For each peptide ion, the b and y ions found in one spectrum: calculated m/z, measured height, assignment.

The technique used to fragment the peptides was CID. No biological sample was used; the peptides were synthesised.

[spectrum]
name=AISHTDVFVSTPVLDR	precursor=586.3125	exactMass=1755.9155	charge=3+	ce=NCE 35
m/z (Th),Intensity %,assignment
300.179,21,y5++
485.753,42,b9++
529.269,16,b10++
599.351,100,y5+
700.399,11,y6+
787.431,26,y7+
871.431,11,b8+
970.499,11,b9+

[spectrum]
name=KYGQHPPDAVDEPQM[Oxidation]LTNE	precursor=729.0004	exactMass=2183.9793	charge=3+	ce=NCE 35
m/z (Th),Intensity %,assignment
262.103,7,y2+
356.182,2,b6++
363.151,6,y3+
462.222,8,b8++
476.235,3,y4+
477.246,2,b4+
497.741,3,b9++
547.275,21,b10++
604.788,26,b11++
614.305,12,b5+
623.271,8,y5+
669.310,62,b12++
711.357,41,b6+
717.836,11,b13++
781.865,21,b14++
808.410,3,b7+
848.382,19,y7+
855.383,40,b15++
911.925,62,b16++
923.437,2,b8+
947.418,3,y17++
962.449,100,b17++
977.424,5,y8+
994.474,2,b9+
1019.470,37,b18++
1028.949,10,y18++
1092.451,4,y9+
1093.542,3,b10+
1191.520,1,y10+
1262.557,1,y11+

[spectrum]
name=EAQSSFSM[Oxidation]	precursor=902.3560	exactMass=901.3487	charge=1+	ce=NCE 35
m/z (Th),Intensity %,assignment
253.085,4,y2+
329.146,8,b3+
400.154,58,y3+
416.178,10,b4+
487.186,58,y4+
503.210,29,b5+
574.218,92,y5+
650.278,85,b6+
702.276,100,y6+
737.310,75,b7+
773.313,4,y7+

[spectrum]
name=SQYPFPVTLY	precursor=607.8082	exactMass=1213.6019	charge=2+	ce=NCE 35
m/z (Th),Intensity %,assignment
182.081,7,y1+
216.098,8,b2+
295.165,7,y2+
379.161,22,b3+
396.213,26,y3+
476.214,6,b4+
495.281,6,y4+
592.334,100,y5+
623.282,56,b5+
720.335,3,b6+
739.403,5,y6+
819.404,61,b7+
836.455,29,y7+
920.451,15,b8+
999.519,4,y8+
1033.535,30,b9+

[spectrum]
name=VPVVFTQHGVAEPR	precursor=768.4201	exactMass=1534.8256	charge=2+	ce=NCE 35
m/z (Th),Intensity %,assignment
272.172,63,y2+
296.197,22,b3+
383.204,7,y7++
395.265,19,b4+
401.214,21,y3+
447.233,5,y8++
454.753,1,b8++
472.251,37,y4+
483.264,3,b9++
497.757,11,y9++
532.798,15,b10++
542.334,15,b5+
568.317,3,b11++
571.320,50,y5+
620.825,51,y11++
628.341,100,y6+
632.838,3,b12++
643.381,8,b6+
670.359,21,y12++
681.364,3,b13++
718.886,91,y13++
771.440,1,b7+
893.459,43,y8+
908.499,41,b8+
965.520,16,b9+
994.506,81,y9+
1064.589,34,b10+
1135.626,25,b11+
1141.575,93,y10+
1240.643,37,y11+
1264.668,78,b12+
1339.712,15,y12+
1361.721,9,b13+
1436.765,1,y13+

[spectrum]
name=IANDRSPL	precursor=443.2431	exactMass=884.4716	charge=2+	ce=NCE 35
m/z (Th),Intensity %,assignment
185.128,29,b2+
229.155,22,y2+
299.171,3,b3+
316.187,6,y3+
329.169,3,b6++
351.182,10,y6++
377.696,8,b7++
386.701,9,y7++
414.198,4,b4+
472.288,6,y4+
570.299,7,b5+
587.315,14,y5+
657.331,25,b6+
701.358,100,y6+
754.384,3,b7+
772.395,25,y7+

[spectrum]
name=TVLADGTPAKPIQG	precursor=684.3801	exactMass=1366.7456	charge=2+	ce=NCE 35
m/z (Th),Intensity %,assignment
204.098,3,y2+
385.245,4,b4+
414.235,27,y4+
500.271,7,b5+
526.293,1,b11++
542.330,10,y5+
557.293,3,b6+
582.835,2,b12++
613.367,3,y6+
646.864,18,b13++
658.341,36,b7+
710.420,100,y7+
811.467,7,y8+
826.430,7,b9+
868.489,19,y9+
954.525,31,b10+
983.516,16,y10+
1164.662,25,b12+

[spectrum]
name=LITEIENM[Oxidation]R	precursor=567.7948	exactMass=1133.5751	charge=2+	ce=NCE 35
m/z (Th),Intensity %,assignment
227.175,19,b2+
322.154,3,y2+
328.223,7,b3+
436.197,24,y3+
454.711,62,y7++
457.266,18,b4+
511.253,5,y8++
678.324,34,y5+
699.392,11,b6+
807.367,20,y6+
813.435,2,b7+
908.414,100,y7+
960.471,2,b8+

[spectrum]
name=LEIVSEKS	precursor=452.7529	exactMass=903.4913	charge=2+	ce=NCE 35
m/z (Th),Intensity %,assignment
225.613,1,y4++
234.145,7,y2+
243.134,67,b2+
331.690,3,y6++
356.218,26,b3+
363.187,5,y3+
396.211,2,y7++
400.232,11,b7++
542.318,3,b5+
549.288,43,y5+
662.372,100,y6+
671.361,7,b6+
791.415,5,y7+
799.456,7,b7+

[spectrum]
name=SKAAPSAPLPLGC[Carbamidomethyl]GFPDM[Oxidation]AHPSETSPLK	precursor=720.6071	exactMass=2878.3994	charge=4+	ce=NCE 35
m/z (Th),Intensity %,assignment
355.695,2,b8++
358.208,3,b4+
412.237,2,b9++
455.261,1,b5+
460.764,4,b10++
475.894,1,y13+++
517.306,6,b11++
524.917,2,y14+++
533.780,1,y10++
542.293,1,b6+
545.329,4,y5+
597.268,11,y16+++
607.298,5,y11++
613.330,9,b7+
616.275,9,y17+++
625.832,5,b13++
653.969,2,y18+++
654.342,5,b14++
664.811,1,y12++
674.372,2,y6+
686.320,100,y19+++
707.008,3,b21+++
710.383,2,b8+
713.338,27,y13++
756.366,21,y21+++
780.045,3,y22+++
786.872,13,y14++
815.383,34,y15++
823.467,31,b9+
833.917,1,b17++
841.726,25,b25+++
858.457,5,y8+
865.086,2,y25+++
874.077,2,b26+++
888.765,2,y26+++
895.398,26,y16++
923.909,48,y17++
980.451,9,y18++
1028.977,28,y19++
1033.604,6,b11+
1090.625,3,b12+

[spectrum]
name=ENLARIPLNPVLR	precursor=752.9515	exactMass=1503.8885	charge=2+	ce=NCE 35
m/z (Th),Intensity %,assignment
244.093,2,b2+
288.203,1,y2+
357.177,4,b3+
428.214,1,b4+
454.272,2,b8++
484.324,14,y4+
511.293,3,b9++
539.348,4,y9++
559.819,6,b10++
574.867,5,y10++
584.315,20,b5+
598.367,6,y5+
609.354,4,b11++
631.409,7,y11++
665.896,2,b12++
688.430,98,y12++
697.399,13,b6+
711.451,3,y6+
808.504,100,y7+
907.536,7,b8+
921.588,44,y8+
1021.579,39,b9+
1217.700,10,b11+
1330.784,25,b12+

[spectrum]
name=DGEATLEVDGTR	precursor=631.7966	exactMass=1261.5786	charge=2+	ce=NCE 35
m/z (Th),Intensity %,assignment
276.167,6,y2+
302.098,15,b3+
333.188,22,y3+
373.135,20,b4+
445.733,2,y8++
448.215,49,y4+
474.183,25,b5+
481.251,3,y9++
545.772,5,y10++
547.283,56,y5+
574.283,7,y11++
587.267,37,b6+
676.326,100,y6+
716.310,29,b7+
789.410,73,y7+
815.378,28,b8+
890.458,62,y8+
930.405,15,b9+
961.495,42,y9+
987.427,5,b10+
1088.474,5,b11+

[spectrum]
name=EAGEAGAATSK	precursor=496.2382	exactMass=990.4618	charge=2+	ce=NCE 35
m/z (Th),Intensity %,assignment
147.113,2,y1+
201.087,5,b2+
234.145,14,y2+
258.108,32,b3+
303.166,1,y7++
335.193,26,y3+
367.688,7,y8++
387.151,12,b4+
396.198,20,y9++
406.230,36,y4+
431.717,8,y10++
458.188,19,b5+
477.267,37,y5+
515.210,2,b6+
534.288,100,y6+
586.247,8,b7+
605.325,92,y7+
657.284,7,b8+
734.368,3,y8+
758.332,2,b9+
791.389,14,y9+
845.364,2,b10+
862.427,1,y10+